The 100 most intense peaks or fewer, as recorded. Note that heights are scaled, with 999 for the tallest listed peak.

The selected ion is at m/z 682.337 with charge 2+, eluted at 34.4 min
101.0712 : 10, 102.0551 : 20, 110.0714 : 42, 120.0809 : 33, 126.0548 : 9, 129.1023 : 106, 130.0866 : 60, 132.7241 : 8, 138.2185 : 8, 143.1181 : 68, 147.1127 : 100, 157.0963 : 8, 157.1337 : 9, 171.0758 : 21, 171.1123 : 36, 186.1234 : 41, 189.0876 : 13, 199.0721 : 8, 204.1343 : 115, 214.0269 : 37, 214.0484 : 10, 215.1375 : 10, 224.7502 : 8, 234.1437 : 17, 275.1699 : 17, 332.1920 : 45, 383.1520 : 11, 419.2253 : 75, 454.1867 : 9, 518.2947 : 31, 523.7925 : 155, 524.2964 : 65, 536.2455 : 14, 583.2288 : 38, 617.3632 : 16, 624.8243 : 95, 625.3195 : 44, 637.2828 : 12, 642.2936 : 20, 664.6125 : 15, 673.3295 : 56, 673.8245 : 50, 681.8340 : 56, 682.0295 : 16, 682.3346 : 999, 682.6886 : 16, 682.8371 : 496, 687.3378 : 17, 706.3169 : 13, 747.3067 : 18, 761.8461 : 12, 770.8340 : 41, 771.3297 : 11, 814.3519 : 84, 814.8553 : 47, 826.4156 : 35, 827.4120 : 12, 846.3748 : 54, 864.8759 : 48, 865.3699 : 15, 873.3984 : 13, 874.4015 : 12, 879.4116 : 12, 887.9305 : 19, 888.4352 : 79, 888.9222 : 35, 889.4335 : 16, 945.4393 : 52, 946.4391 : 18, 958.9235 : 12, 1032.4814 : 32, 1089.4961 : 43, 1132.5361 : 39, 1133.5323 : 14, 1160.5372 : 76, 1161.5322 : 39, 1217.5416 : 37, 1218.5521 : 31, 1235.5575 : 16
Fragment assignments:
- 147.1127: y1 +K
- 204.1343: y2 +G
- 275.1699: y3 +A
- 332.1920: y4 +G
- 419.2253: y5 +S
- 518.2947: y6 +V
- 617.3632: y7 +V
- 523.7925: y11(2+)
- 624.8243: y13(2+) +SD
- 747.3067: b7
- 846.3748: b8 +V
- 945.4393: b9 +V
- 1032.4814: b10 +S
- 1089.4961: b11 +G
- 1160.5372: b12 +A
- 1217.5416: b13 +G
- 129.1023: y1-18
- 130.0866: y1-17
- 186.1234: y2-18
- 536.2455: b11-18(2+)
- 1132.5361: a12
- 673.3295: precursor-18(2+)
- 682.3346: precursor(2+)
- 143.1181: internal AV-28
- 171.1123: internal AV
- 524.2964: y11(2+) M+1
- 682.8371: precursor(2+) M+1
- 946.4391: b9 M+1
- 1133.5323: a12 M+1
- 1161.5322: b12 M+1
- 1218.5521: b13 M+1
Rank 1: DSDCRAVVVSGAGK
Reliability: very high
Next best: -
Modifications: none
Monoisotopic mass: 1362.6562 Da
Matched intensity: 73%
Taxon: Mus musculus

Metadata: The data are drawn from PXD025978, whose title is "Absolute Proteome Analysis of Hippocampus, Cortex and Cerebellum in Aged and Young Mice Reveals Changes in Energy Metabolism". The sample analysed here came from Mus musculus. Digestion was done with trypsin. The fragmentation method was HCD, and the measurements were made on Q Exactive HF.